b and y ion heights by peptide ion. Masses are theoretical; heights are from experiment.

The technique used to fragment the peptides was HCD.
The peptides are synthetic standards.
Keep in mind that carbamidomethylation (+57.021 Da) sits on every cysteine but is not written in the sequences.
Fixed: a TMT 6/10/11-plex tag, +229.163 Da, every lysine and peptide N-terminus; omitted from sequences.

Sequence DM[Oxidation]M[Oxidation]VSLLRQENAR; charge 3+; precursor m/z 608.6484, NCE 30
[175.119,100] = y1
[345.197,67] = b1
[360.199,67] = y3
[604.322,44] = b8 2+
[617.300,44] = y5
[593.339,33] = y10 2+
[489.242,22] = y4
[500.288,22] = y8 2+
[246.156,11] = y2
[492.233,11] = b2
[543.804,11] = y9 2+
[639.268,11] = b3
[666.856,11] = y11 2+
[732.873,11] = b10 2+
[740.374,11] = y12 2+
[789.895,11] = b11 2+
[825.413,11] = b12 2+

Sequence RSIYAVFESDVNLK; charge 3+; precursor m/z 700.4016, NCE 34
[699.367,100] = b10 2+
[603.403,56] = y3
[376.276,49] = y1
[598.337,42] = b8 2+
[460.282,29] = b6 2+
[489.360,29] = y2
[533.816,22] = b7 2+
[702.471,22] = y4
[410.748,18] = b5 2+
[904.530,16] = y6
[748.901,13] = b11 2+
[805.922,13] = b12 2+
[641.853,11] = b9 2+
[820.488,11] = b5
[919.556,11] = b6
[817.498,9] = y5
[586.387,7] = b3
[1033.573,7] = y7
[375.229,4] = b4 2+
[1180.641,4] = y8
[1195.667,4] = b8
[1397.726,4] = b10
[862.464,2] = b13 2+
[1066.625,2] = b7

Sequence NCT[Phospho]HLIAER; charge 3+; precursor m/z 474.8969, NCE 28
[488.283,100] = y4
[601.367,47] = y5
[411.662,44] = b4 2+
[375.199,36] = y3
[175.119,17] = y1
[468.204,17] = b5 2+
[369.716,12] = y6 2+
[344.213,4] = b1
[504.244,4] = b2
[524.746,4] = b6 2+
[304.162,3] = y2
[738.426,3] = y6
[301.187,2] = y5 2+
[560.265,2] = b7 2+
[624.786,2] = b8 2+
[822.317,2] = b4

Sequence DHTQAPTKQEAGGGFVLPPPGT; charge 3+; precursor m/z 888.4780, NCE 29
[468.245,100] = y5
[1042.052,69] = b16 2+
[371.193,68] = y4
[1098.594,62] = b17 2+
[992.518,61] = b15 2+
[918.984,23] = b14 2+
[274.140,22] = y3
[345.197,14] = b1
[797.933,11] = b10 2+
[782.399,10] = b5
[711.362,7] = b4
[833.452,7] = b11 2+
[482.256,5] = b2
[861.962,5] = b12 2+
[879.452,5] = b6
[890.473,5] = b13 2+
[583.304,4] = b3
[669.383,4] = b8 2+
[733.412,4] = b9 2+
[391.703,3] = b5 2+
[1147.121,3] = b18 2+
[356.185,2] = b4 2+
[581.329,2] = y6
[980.500,1] = b7

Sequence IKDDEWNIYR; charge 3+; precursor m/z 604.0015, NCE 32
[680.369,100] = b7 2+
[465.787,80] = b4 2+
[408.273,61] = b3 2+
[880.431,40] = y6
[175.119,39] = y1
[736.911,39] = b8 2+
[530.308,32] = b5 2+
[995.458,28] = y7
[818.443,26] = b9 2+
[623.348,19] = b6 2+
[751.389,17] = y5
[734.375,13] = y9 2+
[343.254,6] = b1
[350.760,6] = b2 2+
[1110.485,6] = y8
[565.309,5] = y4
[338.182,4] = y2
[451.266,4] = y3
[930.566,2] = b4
[1359.731,2] = b7

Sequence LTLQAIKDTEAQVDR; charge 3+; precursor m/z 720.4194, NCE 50
[175.119,100] = y1
[444.302,60] = b2
[343.254,59] = b1
[685.445,40] = b4
[557.386,33] = b3
[818.400,30] = y7
[588.310,27] = y5
[756.482,26] = b5
[290.146,10] = y2
[389.214,7] = y3
[671.429,7] = b8 2+
[869.566,7] = b6
[933.427,7] = y8
[717.353,6] = y6
[517.273,5] = y4
[786.474,4] = b10 2+
[613.915,2] = b7 2+
[721.953,2] = b9 2+

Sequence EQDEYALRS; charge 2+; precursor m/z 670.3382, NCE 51
[602.298,100] = b3
[731.341,50] = b4
[359.213,30] = b1
[487.271,20] = b2
[894.404,10] = b5
[262.151,6] = y2
[609.336,6] = y5
[738.378,6] = y6
[375.235,4] = y3
[446.272,4] = y4
[965.441,2] = b6

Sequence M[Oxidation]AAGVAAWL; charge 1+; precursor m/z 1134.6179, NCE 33
[817.444,100] = b7
[746.407,93] = b6
[675.370,90] = b5
[576.301,58] = b4
[377.206,47] = b1
[519.280,47] = b3
[448.243,39] = b2
[1003.523,27] = b8
[318.181,9] = y2
[389.218,2] = y3

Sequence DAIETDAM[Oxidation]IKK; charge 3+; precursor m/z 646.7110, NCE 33
[532.849,100] = y5 2+
[874.436,60] = b6
[345.197,26] = b1
[376.276,20] = y1
[529.318,20] = b3
[658.361,17] = b4
[416.234,14] = b2
[423.812,11] = y3 2+
[640.886,11] = y7 2+
[705.407,11] = y8 2+
[761.949,11] = y9 2+
[797.468,11] = y10 2+
[733.534,9] = y2
[367.270,6] = y2 2+
[497.330,6] = y4 2+
[759.409,6] = b5
[781.929,6] = b10 2+
[945.473,6] = b7
[590.362,3] = y6 2+
[846.618,3] = y3

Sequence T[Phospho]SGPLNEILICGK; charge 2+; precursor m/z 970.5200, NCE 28
[593.328,100] = y3
[411.184,91] = b1
[819.496,61] = y5
[706.412,58] = y4
[1529.856,54] = y12
[433.297,40] = y2
[932.580,35] = y6
[555.238,33] = b3
[1385.802,29] = y10
[1121.544,24] = b8
[1347.712,24] = b10
[1442.824,23] = y11
[1008.460,22] = b7
[498.216,21] = b2
[376.276,20] = y1
[1175.666,20] = y8
[765.375,19] = b5
[879.417,19] = b6
[1061.623,19] = y7
[1234.628,17] = b9
[1564.764,3] = b12

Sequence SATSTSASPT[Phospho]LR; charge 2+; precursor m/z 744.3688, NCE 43
[175.119,100] = y1
[288.203,48] = y2
[764.399,40] = b6
[317.202,39] = b1
[388.239,37] = b2
[835.436,34] = b7
[922.468,31] = b8
[489.287,29] = b3
[677.367,29] = b5
[576.319,22] = b4

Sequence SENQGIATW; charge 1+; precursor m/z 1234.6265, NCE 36
[745.368,100] = b5
[688.346,39] = b4
[858.452,35] = b6
[560.288,33] = b3
[446.245,27] = b2
[929.489,21] = b7
[317.202,15] = b1
[1030.537,5] = b8
[205.097,2] = y1
[306.145,2] = y2